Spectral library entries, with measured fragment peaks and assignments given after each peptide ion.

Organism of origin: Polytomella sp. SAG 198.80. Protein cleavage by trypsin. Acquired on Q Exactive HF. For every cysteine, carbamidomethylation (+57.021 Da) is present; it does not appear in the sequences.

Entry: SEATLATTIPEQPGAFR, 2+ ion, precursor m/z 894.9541
217.081=15 <b2>
268.164=14
288.117=16 <b3>
371.154=42 <b4-H2O>
389.164=21 <b4>
466.227=12
484.236=33 <b5-H2O>
502.246=18 <b5>
530.269=20 <y5-NH3>
547.296=65 <y5>
555.276=39 <b6-H2O>
567.275=13
573.284=24 <b6>
585.278=10
650.314=12
656.328=24
658.324=10 <y6-NH3>
668.315=11
675.352=76 <y6>
713.341=11
721.339=15
739.359=23
757.366=16 <b8-H2O>
792.365=26
804.406=13
884.414=40 <y8-NH3>
901.446=999 <y8>
992.479=29
1014.532=220 <y9>
1115.581=303 <y10>
1198.626=32
1216.626=521 <y11>
1269.644=107 <y12-H2O>
1287.664=468 <y12>
1298.626=42
1400.741=123 <y13>
Est. probability: 99%

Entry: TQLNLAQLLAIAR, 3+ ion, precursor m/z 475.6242
101.071=51 <imm. Q>
110.071=28
115.579=28
120.080=83
123.080=45
129.102=44
130.086=41
136.075=33
147.113=63
175.118=145 <y1>
229.131=82 <y2-NH3>
230.112=114 <b2>
249.122=92
291.243=131
303.922=127
342.412=162
359.239=302 <y3>
367.859=176
430.274=646 <y4>
543.356=999 <y5>
570.319=620 <b5>
855.287=677
Est. probability: 99%